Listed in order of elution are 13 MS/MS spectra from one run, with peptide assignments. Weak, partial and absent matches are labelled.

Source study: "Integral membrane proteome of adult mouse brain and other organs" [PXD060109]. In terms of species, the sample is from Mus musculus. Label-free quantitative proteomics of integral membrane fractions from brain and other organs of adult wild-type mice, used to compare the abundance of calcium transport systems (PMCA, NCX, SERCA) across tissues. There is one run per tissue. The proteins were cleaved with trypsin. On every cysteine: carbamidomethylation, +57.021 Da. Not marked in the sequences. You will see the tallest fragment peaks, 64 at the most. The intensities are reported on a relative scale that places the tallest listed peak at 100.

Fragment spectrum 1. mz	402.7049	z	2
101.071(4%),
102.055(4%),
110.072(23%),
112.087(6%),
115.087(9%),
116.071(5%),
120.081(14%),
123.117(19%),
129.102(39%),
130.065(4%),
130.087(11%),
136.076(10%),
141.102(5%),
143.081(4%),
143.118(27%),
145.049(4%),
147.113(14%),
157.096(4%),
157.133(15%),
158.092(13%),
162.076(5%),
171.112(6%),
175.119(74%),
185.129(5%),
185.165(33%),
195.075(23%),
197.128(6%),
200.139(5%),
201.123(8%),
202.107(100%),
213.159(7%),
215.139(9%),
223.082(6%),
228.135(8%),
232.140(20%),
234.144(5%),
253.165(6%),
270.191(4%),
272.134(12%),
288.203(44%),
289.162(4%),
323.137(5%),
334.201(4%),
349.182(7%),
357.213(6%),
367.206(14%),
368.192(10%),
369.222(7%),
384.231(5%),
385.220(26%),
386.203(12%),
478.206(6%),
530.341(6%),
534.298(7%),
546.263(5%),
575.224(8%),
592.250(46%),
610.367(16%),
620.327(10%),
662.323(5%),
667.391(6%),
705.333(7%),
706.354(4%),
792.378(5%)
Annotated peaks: y1 +R at 175.119; y2 +G at 232.140; y4 +MD at 478.206; y5 +N at 592.250; y6 +I at 705.333; b2 +VI at 213.159; y1-NH3 at 158.092; y5-NH3 at 575.224; a2 at 185.165; R-NH3 immonium at 112.087
Match: VINMDGR (95%)
Protein match: ATP-binding cassette sub-family D member 2 (Abcd2, Q61285)
Stretches of unproven order: M4-D5

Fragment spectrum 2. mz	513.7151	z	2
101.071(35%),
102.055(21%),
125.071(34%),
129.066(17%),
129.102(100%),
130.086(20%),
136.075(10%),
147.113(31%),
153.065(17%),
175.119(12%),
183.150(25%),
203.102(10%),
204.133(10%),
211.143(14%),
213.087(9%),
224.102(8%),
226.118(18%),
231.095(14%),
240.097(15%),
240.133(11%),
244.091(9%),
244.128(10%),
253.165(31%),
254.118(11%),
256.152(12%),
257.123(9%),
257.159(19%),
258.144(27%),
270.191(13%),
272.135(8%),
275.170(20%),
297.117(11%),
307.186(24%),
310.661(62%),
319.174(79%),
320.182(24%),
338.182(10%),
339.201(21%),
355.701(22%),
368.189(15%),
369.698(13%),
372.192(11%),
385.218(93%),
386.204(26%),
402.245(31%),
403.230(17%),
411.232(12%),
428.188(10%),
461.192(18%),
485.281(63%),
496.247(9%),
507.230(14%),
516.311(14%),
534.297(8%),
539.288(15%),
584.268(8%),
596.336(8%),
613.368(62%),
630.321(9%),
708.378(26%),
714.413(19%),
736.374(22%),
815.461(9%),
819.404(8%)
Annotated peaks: y1 +K at 147.113; y1-H2O at 129.102; y1-NH3 at 130.086; y8-H2O²⁺ at 461.192; E immonium at 102.055
Match: SGECIDMSK (60%)

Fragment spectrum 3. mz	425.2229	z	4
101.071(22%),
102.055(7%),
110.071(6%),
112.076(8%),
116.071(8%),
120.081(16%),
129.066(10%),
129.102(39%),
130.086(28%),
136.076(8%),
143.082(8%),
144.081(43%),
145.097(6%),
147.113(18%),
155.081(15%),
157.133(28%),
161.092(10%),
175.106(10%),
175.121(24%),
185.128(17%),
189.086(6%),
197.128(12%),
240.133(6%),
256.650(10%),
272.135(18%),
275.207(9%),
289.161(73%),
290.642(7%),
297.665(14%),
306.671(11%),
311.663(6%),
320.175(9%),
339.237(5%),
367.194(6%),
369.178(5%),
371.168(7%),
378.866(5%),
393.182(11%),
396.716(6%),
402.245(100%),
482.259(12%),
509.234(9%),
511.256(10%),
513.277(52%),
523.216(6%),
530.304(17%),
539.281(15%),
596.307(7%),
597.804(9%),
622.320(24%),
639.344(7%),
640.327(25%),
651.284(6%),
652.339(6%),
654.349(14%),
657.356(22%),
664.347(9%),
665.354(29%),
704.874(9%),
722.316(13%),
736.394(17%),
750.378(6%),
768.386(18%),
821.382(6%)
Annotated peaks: y1 +K at 147.113; y2 +K at 275.207; y9²⁺ at 597.804; y10²⁺ +L at 654.349; y11²⁺ +T at 704.874; y1-H2O at 129.102; y1-NH3 at 130.086; a2 at 175.106; Q immonium at 101.071; E immonium at 102.055; F immonium at 120.081
Match: TTSTLQREETFEKK (90%)
Protein match: Myomesin-1 (Myom1, Q62234)
Stretches of unproven order: T1-S3, Q6-E12

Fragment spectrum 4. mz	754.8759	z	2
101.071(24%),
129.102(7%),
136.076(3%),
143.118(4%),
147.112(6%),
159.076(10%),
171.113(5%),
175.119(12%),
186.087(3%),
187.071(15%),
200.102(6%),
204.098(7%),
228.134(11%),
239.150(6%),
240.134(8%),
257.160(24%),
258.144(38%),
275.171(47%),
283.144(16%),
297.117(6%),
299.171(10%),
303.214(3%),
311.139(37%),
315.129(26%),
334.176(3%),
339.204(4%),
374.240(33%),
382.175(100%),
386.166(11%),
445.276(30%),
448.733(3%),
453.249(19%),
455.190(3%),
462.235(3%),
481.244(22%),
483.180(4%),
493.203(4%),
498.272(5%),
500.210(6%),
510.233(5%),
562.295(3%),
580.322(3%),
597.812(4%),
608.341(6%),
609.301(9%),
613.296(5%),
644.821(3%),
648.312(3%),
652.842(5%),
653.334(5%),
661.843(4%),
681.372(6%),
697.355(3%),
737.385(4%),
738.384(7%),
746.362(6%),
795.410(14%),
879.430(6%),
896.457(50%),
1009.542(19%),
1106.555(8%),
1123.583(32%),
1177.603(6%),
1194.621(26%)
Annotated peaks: y1 +R at 175.119; y2 +K at 303.214; y4 +NY at 580.322; y5 +T at 681.372; y6 +N at 795.410; y7 +T at 896.457; y7²⁺ at 448.733; y8 +I at 1009.542; y9 +N at 1123.583; y9²⁺ at 562.295; y10 +A at 1194.621; y10²⁺ at 597.812; y11²⁺ +Q at 661.843; y12²⁺ +A at 697.355; b2 +DA at 187.071; b3 +Q at 315.129; b4 +A at 386.166; b5 +N at 500.210; b6 +I at 613.296; y7-NH3 at 879.430; y9-NH3 at 1106.555; y10-NH3 at 1177.603; y11-H2O²⁺ at 652.842; y11-NH3²⁺ at 653.334; b3-H2O at 297.117; b5-NH3 at 483.180; a2 at 159.076; precursor-NH3²⁺ at 746.362; internal-ANI at 299.171; internal-NTNY at 493.203; Q immonium at 101.071; Y immonium at 136.076
Match: DAQANITNTNYKR (99%)
Protein match: Nebulin (Neb, A0A571BF58)
Stretches of unproven order: N10-Y11

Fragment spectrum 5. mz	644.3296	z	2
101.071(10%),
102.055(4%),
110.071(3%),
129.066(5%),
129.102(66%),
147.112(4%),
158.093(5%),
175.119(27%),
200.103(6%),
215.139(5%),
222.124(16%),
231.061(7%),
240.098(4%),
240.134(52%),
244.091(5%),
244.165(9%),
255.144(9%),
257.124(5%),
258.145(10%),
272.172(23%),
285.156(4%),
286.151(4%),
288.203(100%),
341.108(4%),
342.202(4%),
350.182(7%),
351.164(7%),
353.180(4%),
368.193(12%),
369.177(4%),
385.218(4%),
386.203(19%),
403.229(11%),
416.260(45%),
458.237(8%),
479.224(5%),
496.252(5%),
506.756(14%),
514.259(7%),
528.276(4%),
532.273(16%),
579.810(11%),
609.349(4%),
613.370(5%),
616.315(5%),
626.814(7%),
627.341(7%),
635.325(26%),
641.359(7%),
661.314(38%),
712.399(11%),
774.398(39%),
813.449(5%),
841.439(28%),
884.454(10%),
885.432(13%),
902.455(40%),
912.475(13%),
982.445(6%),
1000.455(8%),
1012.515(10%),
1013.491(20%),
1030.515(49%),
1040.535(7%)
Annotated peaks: y1 +R at 175.119; y2 +L at 288.203; y3 +D at 403.229; y4 +E at 532.273; y5 +E at 661.314; y6 +L at 774.398; y7 +Q at 902.455; y8 +Q at 1030.515; y9²⁺ +K at 579.810; b2 +EK at 258.145; b3 +Q at 386.203; b4 +Q at 514.259; b5 +L at 627.341; b7 +EE at 885.432; b8 +D at 1000.455; y1-NH3 at 158.093; y3-H2O at 385.218; y7-H2O at 884.454; y8-H2O at 1012.515; y8-NH3 at 1013.491; y8-H2O²⁺ at 506.756; b2-H2O at 240.134; b3-H2O at 368.193; b3-NH3 at 369.177; b4-H2O at 496.252; b8-H2O at 982.445; a1 at 102.055; precursor-H2O²⁺ at 635.325; internal-QQ at 257.124; Q immonium at 101.071
Match: EKQQLEEDLR (99%)
Protein match: Voltage-dependent L-type calcium channel subunit alpha-1S (Cacna1s, Q02789)
Stretches of unproven order: none

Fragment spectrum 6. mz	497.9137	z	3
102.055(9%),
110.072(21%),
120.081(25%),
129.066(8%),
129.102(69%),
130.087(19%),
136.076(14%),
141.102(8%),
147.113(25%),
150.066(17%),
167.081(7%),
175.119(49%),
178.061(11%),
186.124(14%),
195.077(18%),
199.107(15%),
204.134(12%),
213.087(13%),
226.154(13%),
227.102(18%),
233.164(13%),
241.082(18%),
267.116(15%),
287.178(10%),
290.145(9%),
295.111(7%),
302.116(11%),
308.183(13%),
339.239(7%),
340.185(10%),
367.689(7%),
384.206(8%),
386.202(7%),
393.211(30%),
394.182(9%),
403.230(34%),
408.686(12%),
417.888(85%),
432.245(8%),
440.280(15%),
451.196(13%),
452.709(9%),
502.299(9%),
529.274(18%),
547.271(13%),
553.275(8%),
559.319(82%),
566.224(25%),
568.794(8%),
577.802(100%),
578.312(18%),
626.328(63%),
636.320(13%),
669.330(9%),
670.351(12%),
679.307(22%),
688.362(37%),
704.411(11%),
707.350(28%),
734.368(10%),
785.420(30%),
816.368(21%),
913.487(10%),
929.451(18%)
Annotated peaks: y1 +K at 147.113; y2 +G at 204.134; y4 +CS at 451.196; y5 +D at 566.224; y6 +L at 679.307; y7 +H at 816.368; y7²⁺ at 408.686; y8 +I at 929.451; y9²⁺ +K at 529.274; y10²⁺ +P at 577.802; y11²⁺ +P at 626.328; y11³⁺ at 417.888; b2 +[Gln->pyro-Glu]-QE at 241.082; y1-H2O at 129.102; y1-NH3 at 130.087; y2-H2O at 186.124; y10-H2O²⁺ at 568.794; a2 at 213.087; internal-PKI at 339.239; internal-PKIHLD at 704.411; E immonium at 102.055; H immonium at 110.072
Match: [Gln->pyro-Glu]-QEPPKIHLDCSGK (99%)
Protein match: Myosin-binding protein C, fast-type (Mybpc2, Q5XKE0)
Stretches of unproven order: Q1-E2, C10-S11

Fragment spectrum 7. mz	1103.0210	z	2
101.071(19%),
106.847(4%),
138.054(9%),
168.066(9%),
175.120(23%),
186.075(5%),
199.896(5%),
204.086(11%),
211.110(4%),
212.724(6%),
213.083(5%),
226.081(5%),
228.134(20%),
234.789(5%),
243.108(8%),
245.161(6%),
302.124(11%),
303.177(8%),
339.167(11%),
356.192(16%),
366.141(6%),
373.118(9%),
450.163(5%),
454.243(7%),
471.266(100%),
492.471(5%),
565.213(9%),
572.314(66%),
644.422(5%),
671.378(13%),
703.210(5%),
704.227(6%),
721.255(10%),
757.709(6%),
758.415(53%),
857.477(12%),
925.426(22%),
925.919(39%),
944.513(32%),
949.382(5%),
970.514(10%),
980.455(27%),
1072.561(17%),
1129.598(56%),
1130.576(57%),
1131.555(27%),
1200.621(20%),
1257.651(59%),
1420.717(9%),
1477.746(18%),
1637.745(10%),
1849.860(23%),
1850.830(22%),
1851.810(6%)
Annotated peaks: y1 +R at 175.120; y2 +Q at 303.177; y4 +PA at 471.266; y5 +T at 572.314; y6 +V at 671.378; y7 +S at 758.415; y8 +V at 857.477; y9 +S at 944.513; y11 +GA at 1072.561; y12 +G at 1129.598; y13 +A at 1200.621; y14 +G at 1257.651; y15 +Y at 1420.717; y16 +G at 1477.746; y19 +PDC at 1849.860; y19²⁺ at 925.426; b2 +LN at 228.134; b3 +Q at 356.192; y4-NH3 at 454.243; y20-H2O²⁺ at 980.455; b2-NH3 at 211.110; b3-NH3 at 339.167; internal-NQ at 243.108; internal-PDC at 373.118; Q immonium at 101.071
Match: LNQPDCGYGAGGASVSVTPAQR (99%)
Protein match: NLR family member X1 (Nlrx1, Q3TL44)
Stretches of unproven order: L1-N2, P4-C6, G12-A13, P19-A20

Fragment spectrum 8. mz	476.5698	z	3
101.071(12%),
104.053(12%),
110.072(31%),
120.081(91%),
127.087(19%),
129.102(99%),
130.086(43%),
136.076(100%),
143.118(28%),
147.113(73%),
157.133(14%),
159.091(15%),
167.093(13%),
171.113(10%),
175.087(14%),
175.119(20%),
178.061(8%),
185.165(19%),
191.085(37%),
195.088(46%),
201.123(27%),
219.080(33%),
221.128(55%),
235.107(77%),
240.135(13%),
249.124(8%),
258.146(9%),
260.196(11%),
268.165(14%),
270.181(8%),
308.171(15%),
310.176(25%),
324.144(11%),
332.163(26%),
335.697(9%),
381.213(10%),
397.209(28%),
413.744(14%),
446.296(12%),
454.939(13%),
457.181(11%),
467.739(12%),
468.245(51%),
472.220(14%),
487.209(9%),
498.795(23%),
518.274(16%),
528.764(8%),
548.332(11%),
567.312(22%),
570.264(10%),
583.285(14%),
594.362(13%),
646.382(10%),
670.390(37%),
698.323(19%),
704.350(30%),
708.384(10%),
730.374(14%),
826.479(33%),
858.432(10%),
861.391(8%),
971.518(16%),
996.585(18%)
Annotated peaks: y1 +K at 147.113; y2 +Y at 310.176; y3 +S at 397.209; y4 +A at 468.245; y5 +V at 567.312; y6 +Y at 730.374; y7 +Q at 858.432; y8 +I at 971.518; b4 at 457.181; b5 +I at 570.264; b6 +Q at 698.323; b7 +Y at 861.391; y1-H2O at 129.102; y1-NH3 at 130.086; b8-NH3²⁺ at 472.220; a2 at 235.107; internal-VA-CO at 143.118; internal-GH-CO at 167.093; internal-VA at 171.113; internal-GH at 195.088; internal-VAS-H2O at 240.135; internal-VAS at 258.146; internal-GHI at 308.171; Q immonium at 101.071; H immonium at 110.072; F immonium at 120.081; Y immonium at 136.076
Match: DFGHIQYVASYK (99%)
Protein match: Lactadherin (Mfge8, P21956)
Stretches of unproven order: D1-H4
Likely also present: M[Oxidation]ALVGLGVSHSVLK (3+, m/z 476.27): b2 at 219.080; y2 at 260.196; b3 at 332.163; y4 at 446.296; y6 at 670.390; y8 at 826.479; y10 at 996.585

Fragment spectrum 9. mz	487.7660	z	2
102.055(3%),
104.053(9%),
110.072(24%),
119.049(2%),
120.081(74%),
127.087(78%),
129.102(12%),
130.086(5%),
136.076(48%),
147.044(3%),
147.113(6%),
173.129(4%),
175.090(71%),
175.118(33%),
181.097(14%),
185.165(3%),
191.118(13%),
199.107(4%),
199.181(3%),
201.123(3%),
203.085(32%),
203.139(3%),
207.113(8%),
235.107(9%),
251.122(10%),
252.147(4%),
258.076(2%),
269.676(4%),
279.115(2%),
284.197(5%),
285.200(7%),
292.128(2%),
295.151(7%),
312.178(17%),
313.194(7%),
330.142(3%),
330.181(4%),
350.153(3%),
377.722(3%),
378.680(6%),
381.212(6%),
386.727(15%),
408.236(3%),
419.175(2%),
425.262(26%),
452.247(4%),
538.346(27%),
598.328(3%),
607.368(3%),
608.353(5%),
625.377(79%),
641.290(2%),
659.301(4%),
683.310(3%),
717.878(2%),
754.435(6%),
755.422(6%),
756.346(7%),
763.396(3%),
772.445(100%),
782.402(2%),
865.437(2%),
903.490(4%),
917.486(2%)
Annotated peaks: y1 +R at 175.118; y2 +H at 312.178; y3 +L at 425.262; y4 +L at 538.346; y4²⁺ at 269.676; y5 +S at 625.377; y5²⁺ at 313.194; y6 +F at 772.445; y6²⁺ at 386.727; y7 +M at 903.490; y7²⁺ at 452.247; b2 +AM at 203.085; b3 +F at 350.153; y2-NH3 at 295.151; y3-NH3 at 408.236; y5-H2O at 607.368; y5-NH3 at 608.353; y6-H2O at 754.435; y6-NH3 at 755.422; y6-H2O²⁺ at 377.722; b4-H2O at 419.175; b7-H2O at 782.402; a2 at 175.090; internal-SL-CO at 173.129; internal-SL at 201.123; internal-FS-CO at 207.113; internal-FS at 235.107; internal-MF-CO at 251.122; internal-MF at 279.115; M immonium at 104.053; H immonium at 110.072; F immonium at 120.081
Match: AMFSLLHR (99%)
Protein match: Ryanodine receptor 1 (Ryr1, E9PZQ0)
Stretches of unproven order: none

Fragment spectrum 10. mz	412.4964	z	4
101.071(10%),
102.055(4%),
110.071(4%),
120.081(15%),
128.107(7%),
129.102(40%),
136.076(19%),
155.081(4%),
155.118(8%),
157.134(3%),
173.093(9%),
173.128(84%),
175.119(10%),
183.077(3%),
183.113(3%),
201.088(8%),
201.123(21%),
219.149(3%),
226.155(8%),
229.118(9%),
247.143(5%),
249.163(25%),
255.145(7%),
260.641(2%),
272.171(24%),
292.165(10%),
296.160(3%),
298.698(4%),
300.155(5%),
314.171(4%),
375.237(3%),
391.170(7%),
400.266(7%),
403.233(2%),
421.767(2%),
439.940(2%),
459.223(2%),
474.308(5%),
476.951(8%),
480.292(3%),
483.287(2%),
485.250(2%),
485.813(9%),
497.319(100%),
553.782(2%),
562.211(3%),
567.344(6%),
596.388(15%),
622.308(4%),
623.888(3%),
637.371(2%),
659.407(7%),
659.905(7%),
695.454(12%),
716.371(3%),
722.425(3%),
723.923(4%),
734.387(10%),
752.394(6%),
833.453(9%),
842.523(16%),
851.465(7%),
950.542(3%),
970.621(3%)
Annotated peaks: y1 +R at 175.119; y2 +P at 272.171; y3 +K at 400.266; y4 +P at 497.319; y4²⁺ at 249.163; y5 +V at 596.388; y5²⁺ at 298.698; y6 +V at 695.454; y7 +F at 842.523; y7²⁺ at 421.767; y8 +K at 970.621; y8²⁺ at 485.813; y9²⁺ +Y at 567.344; y10²⁺ +L at 623.888; y11²⁺ +A at 659.407; y11³⁺ at 439.940; y12²⁺ +E at 723.923; b2 +TV at 201.123; y2-NH3 at 255.145; y4-NH3 at 480.292; b2-H2O at 183.113; a2 at 173.128; internal-EA-CO at 173.093; internal-EA-H2O at 183.077; internal-EA at 201.088; internal-FV-CO at 219.149; internal-PK at 226.155; internal-VE at 229.118; internal-FV at 247.143; internal-YK at 292.165; internal-EAL-H2O at 296.160; internal-VEA at 300.155; internal-EAL at 314.171; internal-KFV at 375.237; internal-KFVV at 474.308; E immonium at 102.055; F immonium at 120.081; Y immonium at 136.076; y11²⁺ M+1 at 659.905
Match: TVEALYKFVVPKPR (99%)
Protein match: Solute carrier family 25 member 3 (Slc25a3, Q8VEM8)
Stretches of unproven order: T1-V2

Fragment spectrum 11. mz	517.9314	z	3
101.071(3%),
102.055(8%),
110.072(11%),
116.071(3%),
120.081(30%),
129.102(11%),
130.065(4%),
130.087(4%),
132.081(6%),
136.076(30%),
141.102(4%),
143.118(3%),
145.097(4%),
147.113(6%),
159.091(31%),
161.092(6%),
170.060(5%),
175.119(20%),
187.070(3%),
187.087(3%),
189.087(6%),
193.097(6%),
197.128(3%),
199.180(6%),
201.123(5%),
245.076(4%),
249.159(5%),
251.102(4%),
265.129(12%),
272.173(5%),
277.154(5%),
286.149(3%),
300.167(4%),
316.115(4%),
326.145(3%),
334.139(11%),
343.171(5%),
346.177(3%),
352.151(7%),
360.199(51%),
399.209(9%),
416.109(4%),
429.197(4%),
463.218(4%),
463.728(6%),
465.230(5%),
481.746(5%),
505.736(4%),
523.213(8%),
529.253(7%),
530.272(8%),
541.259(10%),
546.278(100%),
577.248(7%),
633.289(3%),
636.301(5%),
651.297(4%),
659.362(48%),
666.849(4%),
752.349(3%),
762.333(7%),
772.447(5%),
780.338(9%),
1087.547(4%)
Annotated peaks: y1 +R at 175.119; y3 +GQ at 360.199; y4 +W at 546.278; y5 +L at 659.362; y6 +I at 772.447; y9 +ADE at 1087.547; b2 +TS at 189.087; b3 +Y at 352.151; b4 +L at 465.230; b6 +AD at 651.297; b7 +E at 780.338; y2-NH3 at 286.149; y3-NH3 at 343.171; y4-NH3 at 529.253; y4-NH3²⁺ at 265.129; b3-H2O at 334.139; b6-H2O at 633.289; b7-H2O at 762.333; a2 at 161.092; a7 at 752.349; internal-AD at 187.070; internal-DE at 245.076; internal-YL-CO at 249.159; internal-SY at 251.102; internal-YL at 277.154; internal-ADE at 316.115; internal-LADE at 429.197; internal-YLAD at 463.218; Q immonium at 101.071; E immonium at 102.055; Y immonium at 136.076; W immonium at 159.091
Match: TSYLADEILWGQR (99%)
Protein match: ATP-sensitive inward rectifier potassium channel 11 (Kcnj11, Q61743)
Stretches of unproven order: T1-S2, A5-D6, G11-Q12

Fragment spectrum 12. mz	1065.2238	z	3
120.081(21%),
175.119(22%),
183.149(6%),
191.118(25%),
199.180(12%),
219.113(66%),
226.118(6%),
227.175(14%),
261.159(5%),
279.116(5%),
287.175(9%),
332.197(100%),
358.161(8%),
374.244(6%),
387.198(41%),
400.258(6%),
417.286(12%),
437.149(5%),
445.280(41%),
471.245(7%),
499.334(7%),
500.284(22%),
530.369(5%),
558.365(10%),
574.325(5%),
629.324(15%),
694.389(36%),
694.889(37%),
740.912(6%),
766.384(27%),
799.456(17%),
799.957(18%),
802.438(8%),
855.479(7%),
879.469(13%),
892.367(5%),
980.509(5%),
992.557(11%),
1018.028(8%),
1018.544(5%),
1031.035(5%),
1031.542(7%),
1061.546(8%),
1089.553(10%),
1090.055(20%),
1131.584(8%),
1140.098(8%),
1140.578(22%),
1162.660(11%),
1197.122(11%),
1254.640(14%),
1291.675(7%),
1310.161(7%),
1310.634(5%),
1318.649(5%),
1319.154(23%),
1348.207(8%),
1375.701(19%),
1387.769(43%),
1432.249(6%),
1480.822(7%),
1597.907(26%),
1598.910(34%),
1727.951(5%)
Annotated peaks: y1 +R at 175.119; y3 +PD at 387.198; y4 +L at 500.284; y5 +E at 629.324; y6 +H at 766.384; y7 +L at 879.469; y8 +L at 992.557; y10 +GL at 1162.660; y12 +PQ at 1387.769; y12²⁺ at 694.389; y14 +PL at 1597.907; y14²⁺ at 799.456; y19²⁺ at 1089.553; y23²⁺ at 1318.649; b2 +AF at 219.113; b3 +L at 332.197; b4 +L at 445.280; b5 +I at 558.365; b7 +ED at 802.438; a2 at 191.118; a4 at 417.286; a5 at 530.369; internal-LL-CO at 199.180; internal-PQ at 226.118; internal-LL at 227.175; internal-FL at 261.159; internal-IED at 358.161; internal-FLL at 374.244; internal-CFE at 437.149; internal-LIED at 471.245; F immonium at 120.081; y12²⁺ M+1 at 694.889; y14²⁺ M+1 at 799.957; y19²⁺ M+1 at 1090.055; y14 M+1 at 1598.910
Match: AFLLIEDLTGSCFEPLPQGLLLHELPDR (99%)
Protein match: Fat storage-inducing transmembrane protein 1 (Fitm1, Q91V79)
Stretches of unproven order: A1-F2, E6-D7, L8-T9, G10-E14, P15-L16, P17-Q18, G19-L20, P26-D27

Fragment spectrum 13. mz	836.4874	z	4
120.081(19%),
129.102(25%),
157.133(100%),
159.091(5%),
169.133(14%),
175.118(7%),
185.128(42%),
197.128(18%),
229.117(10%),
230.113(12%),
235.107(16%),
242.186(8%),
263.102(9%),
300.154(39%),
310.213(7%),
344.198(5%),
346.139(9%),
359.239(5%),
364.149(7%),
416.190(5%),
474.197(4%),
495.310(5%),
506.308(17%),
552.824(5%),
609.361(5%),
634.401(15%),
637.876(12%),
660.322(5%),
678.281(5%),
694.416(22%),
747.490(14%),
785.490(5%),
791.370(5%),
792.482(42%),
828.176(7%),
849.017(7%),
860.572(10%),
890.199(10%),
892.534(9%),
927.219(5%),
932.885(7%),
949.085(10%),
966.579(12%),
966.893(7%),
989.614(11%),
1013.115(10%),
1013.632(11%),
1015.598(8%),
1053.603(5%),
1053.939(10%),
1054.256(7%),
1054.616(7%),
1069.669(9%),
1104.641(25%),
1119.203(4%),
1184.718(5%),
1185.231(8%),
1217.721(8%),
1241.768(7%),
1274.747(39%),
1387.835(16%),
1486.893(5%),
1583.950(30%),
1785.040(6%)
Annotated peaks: y1 +R at 175.118; y3 +IA at 359.239; y4 +F at 506.308; y5 +K at 634.401; y6 +L at 747.490; y7 +L at 860.572; y8 +E at 989.614; y8²⁺ at 495.310; y9 +D at 1104.641; y9²⁺ at 552.824; y10 +L at 1217.721; y10²⁺ at 609.361; y11 +G at 1274.747; y11²⁺ at 637.876; y12 +I at 1387.835; y12²⁺ at 694.416; y13 +V at 1486.893; y14 +P at 1583.950; y14²⁺ at 792.482; y15²⁺ +L at 849.017; y16²⁺ +S at 892.534; y17²⁺ +I at 949.085; y18²⁺ +K at 1013.115; y19²⁺ +L at 1069.669; y20²⁺ +V at 1119.203; y21²⁺ +M at 1184.718; y27³⁺ at 1053.603; b2 +AL at 185.128; b3 +D at 300.154; a2 at 157.133; internal-PV-CO at 169.133; internal-PV at 197.128; internal-LD at 229.117; internal-TQ at 230.113; internal-DF-CO at 235.107; internal-LK at 242.186; internal-DF at 263.102; internal-LPV at 310.213; internal-LMV at 344.198; internal-DFT-H2O at 346.139; internal-DFT at 364.149; internal-TQW at 416.190; F immonium at 120.081; W immonium at 159.091; y27³⁺ M+1 at 1053.939
Match: ALDFTQWLMVLKISLPVIGLDELLKFIAR (99%)
Protein match: Sarcoplasmic/endoplasmic reticulum calcium ATPase 1 (Atp2a1, Q8R429)
Stretches of unproven order: A1-L2, F4-L8, I27-A28